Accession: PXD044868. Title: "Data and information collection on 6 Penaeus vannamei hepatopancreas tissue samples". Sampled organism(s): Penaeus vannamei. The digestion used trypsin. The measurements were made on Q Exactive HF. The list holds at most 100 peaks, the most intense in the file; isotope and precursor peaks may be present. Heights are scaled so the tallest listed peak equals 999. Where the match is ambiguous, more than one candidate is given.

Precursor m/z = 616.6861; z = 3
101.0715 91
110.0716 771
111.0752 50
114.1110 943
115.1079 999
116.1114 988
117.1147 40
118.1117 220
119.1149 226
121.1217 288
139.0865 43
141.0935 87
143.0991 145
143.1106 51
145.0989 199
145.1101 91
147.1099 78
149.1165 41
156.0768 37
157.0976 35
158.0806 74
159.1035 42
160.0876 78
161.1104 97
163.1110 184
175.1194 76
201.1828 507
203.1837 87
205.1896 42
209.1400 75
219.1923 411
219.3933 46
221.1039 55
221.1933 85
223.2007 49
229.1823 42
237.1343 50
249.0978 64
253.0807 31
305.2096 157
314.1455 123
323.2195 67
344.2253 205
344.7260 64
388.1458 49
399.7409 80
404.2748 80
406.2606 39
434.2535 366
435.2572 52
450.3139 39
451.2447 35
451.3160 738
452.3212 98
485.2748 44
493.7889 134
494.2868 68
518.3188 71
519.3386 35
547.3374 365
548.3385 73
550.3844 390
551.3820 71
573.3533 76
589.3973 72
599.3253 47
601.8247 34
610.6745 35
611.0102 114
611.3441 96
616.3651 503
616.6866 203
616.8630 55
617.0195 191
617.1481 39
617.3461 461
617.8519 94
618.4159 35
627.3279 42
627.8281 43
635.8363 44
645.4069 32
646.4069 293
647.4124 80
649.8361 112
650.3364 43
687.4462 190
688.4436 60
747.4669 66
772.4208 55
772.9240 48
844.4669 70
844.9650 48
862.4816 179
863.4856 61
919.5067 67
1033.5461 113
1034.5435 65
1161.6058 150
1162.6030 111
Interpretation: (itraq8)-ELVTDGNQHVK(itraq8) (0.99)
Molecular formula: C66[13C]14H134N22[15N]2O25; Calculated mass: 1847.0362 Da; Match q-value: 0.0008; Measured neutral mass: 1847.036 Da; Order taken from the database: none
Annotated peaks: y1 (451.3160), y2 (550.3844), y3 (687.4462), y3++ (344.2253), y6++ (493.7889), y8++ (601.8247), b1 (434.2535), b2 (547.3374), b3 (646.4069), b4 (747.4669), b5 (862.4816), b6 (919.5067), b7 (1033.5461), b8 (1161.6058), b9++ (649.8361), y4-NH3++ (399.7409), y6-NH3++ (485.2748), b5-H2O (844.4669), a1 (406.2606), a2 (519.3386), a3 (618.4159), precursor-H2O+++ (610.6745), precursor-NH3+++ (611.0102), precursor+++ (616.6866), internal HV-CO (209.1400), internal HV (237.1343), internal TDGN (388.1458), imm. Q (101.0715), imm. H (110.0716), reporter ion (114.1110), reporter ion (115.1079), reporter ion (116.1114), reporter ion (117.1147), reporter ion (118.1117), reporter ion (119.1149), reporter ion (121.1217), imm. H isotope (111.0752), y3++ isotope (344.7260), b1 isotope (435.2572), y1 isotope (452.3212), y6++ isotope (494.2868), b2 isotope (548.3385), precursor-NH3+++ isotope (611.3441), precursor+++ isotope (617.0195), b3 isotope (647.4124), b9++ isotope (650.3364), y3 isotope (688.4436), b5 isotope (863.4856), b7 isotope (1034.5435), b8 isotope (1162.6030)